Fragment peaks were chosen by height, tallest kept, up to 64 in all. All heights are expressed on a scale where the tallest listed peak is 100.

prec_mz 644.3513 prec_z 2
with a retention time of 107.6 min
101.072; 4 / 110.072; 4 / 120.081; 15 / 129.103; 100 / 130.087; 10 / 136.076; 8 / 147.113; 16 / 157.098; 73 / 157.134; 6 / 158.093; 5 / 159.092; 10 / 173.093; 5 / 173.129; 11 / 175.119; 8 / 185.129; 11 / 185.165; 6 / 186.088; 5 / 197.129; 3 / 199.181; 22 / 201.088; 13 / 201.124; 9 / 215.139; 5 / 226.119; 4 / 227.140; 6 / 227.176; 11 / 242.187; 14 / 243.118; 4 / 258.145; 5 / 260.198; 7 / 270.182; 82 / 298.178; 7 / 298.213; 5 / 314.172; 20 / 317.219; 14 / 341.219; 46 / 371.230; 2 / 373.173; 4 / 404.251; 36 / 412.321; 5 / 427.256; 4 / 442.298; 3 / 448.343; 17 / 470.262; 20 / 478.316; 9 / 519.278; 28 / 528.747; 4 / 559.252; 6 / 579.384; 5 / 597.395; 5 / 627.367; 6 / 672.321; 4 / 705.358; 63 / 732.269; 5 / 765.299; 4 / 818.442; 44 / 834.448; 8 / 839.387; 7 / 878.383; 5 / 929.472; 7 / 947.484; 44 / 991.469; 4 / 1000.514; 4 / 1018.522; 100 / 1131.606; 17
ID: [+43.0058]-LIAELWDSGIK
Probability: 99%
Modified residues: carbamylation on the N-terminus; Calculated monoisotopic mass: 1286.6871 Da; Mass error: +0.8 ppm; Share of listed intensity explained: 77%; Organism: Homo sapiens; Measured neutral mass: 1286.688 Da; Order not fixed by the main ion series: none
Annotation: a1 129.10 | y1-NH3 130.09 | y1 147.11 | b1 157.10 | int(IA-CO) 157.13 | immonium W 159.09 | int(AE-CO) 173.09 | int(IA) 185.13 | int(AE) 201.09 | a2 242.19 | int(SGI) 258.15 | y2 260.20 | b2 270.18 | int(IAE) 314.17 | y3 317.22 | b3 341.22 | int(DSGI) 373.17 | y4 404.25 | int(IAEL) 427.26 | b4 470.26 | y5 519.28 | y6 705.36 | y7 818.44 | y8-H2O 929.47 | y8 947.48 | y9-H2O 1000.51 | y9 1018.52 | y10 1131.61

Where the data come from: Sample organism: Homo sapiens. Sample details: material: kidney tissue; method: LC-MS/MS, Q Exactive HF. Proteins were subjected to digestion with trypsin. MS2 fragmentation method: HCD.